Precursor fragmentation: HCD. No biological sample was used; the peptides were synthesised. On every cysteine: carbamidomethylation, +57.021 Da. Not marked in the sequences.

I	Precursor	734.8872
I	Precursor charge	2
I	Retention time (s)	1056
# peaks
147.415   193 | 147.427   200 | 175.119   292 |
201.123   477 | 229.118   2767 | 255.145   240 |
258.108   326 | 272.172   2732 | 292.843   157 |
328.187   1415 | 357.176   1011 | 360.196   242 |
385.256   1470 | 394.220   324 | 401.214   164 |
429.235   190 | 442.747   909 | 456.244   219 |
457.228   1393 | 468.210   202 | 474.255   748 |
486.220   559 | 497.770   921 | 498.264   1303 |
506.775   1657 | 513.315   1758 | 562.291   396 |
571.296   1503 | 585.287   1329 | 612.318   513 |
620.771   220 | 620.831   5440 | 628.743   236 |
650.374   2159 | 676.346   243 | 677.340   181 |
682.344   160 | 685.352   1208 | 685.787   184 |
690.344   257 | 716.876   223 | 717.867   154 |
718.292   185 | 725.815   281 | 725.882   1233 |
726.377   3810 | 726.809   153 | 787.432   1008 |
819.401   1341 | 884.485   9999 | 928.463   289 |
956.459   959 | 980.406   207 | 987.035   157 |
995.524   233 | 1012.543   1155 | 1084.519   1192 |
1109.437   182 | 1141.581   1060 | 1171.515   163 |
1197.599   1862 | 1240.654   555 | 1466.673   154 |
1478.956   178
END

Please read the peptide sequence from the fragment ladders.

The 2+ precursor at m/z 734.8872 corresponds to a neutral mass of 1467.760 Da.

Reading the y ions from the C-terminus, with water plus a proton (19.018) as the start:
y1 175.119: +156.101 = R
y2 272.172: +97.053 = P
y3 385.256: +113.084 = L/I
y4 513.315: +128.059 = Q
y5 650.374: +137.059 = H
y6 787.432: +137.058 = H
y7 884.485: +97.053 = P
y8 1012.543: +128.058 = Q
y9 1141.581: +129.038 = E
y10 1240.654: +99.073 = V
From the final y ion to the full peptide (MH+): 228.11 = possibly D + L/I, or E + V, or M + P (order not shown)

b series | from N-terminus | start H+ (1.007):
b2 229.118: +228.111 = possibly D + L/I, or E + V, or M + P (order not shown)
b3 328.187: +99.069 = V
b4 457.228: +129.041 = E
b5 585.287: +128.059 = Q
b6 682.344: +97.057 = P
b7 819.401: +137.057 = H
b8 956.459: +137.058 = H
b9 1084.519: +128.060 = Q
b10 1197.599: +113.080 = L/I
Gap from the last b ion to MH+ - H2O: 253.16 = possibly P + R (order not shown)

Partial sequence: [gap 228.111]VEQPHHQLPR. Read L as L or I.

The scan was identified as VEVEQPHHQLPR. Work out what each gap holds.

VE weighs 228.111, for the gap of 228.111.
The peptide's calculated mass is 1467.758 Da.

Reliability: 99%
Assignments:
ion	m/z
y(1)	175.12
a(2)	201.12
b(2)	229.12
y(2)-17	255.15
internal EQ	258.11
y(2)	272.17
b(3)	328.19
internal VEQ	357.18
y(3)	385.26
y(6)(2+)	394.22
a(4)	429.24
y(7)(2+)	442.75
b(4)	457.23
internal EVEQ	486.22
y(8)-17(2+)	498.26
y(8)(2+)	506.78
y(4)	513.32
y(9)-18(2+)	562.29
y(9)(2+)	571.30
b(5)	585.29
y(10)-17(2+)	612.32
y(10)(2+)	620.83
y(5)	650.37
y(11)-18(2+)	676.35
b(6)	682.34
y(11)(2+)	685.35
p-18(2+)	725.88
p-17(2+)	726.38
y(6)	787.43
b(7)	819.40
y(7)	884.49
a(8)	928.46
b(8)	956.46
y(8)-17	995.52
y(8)	1012.54
b(9)	1084.52
y(9)	1141.58
b(10)	1197.60
y(10)	1240.65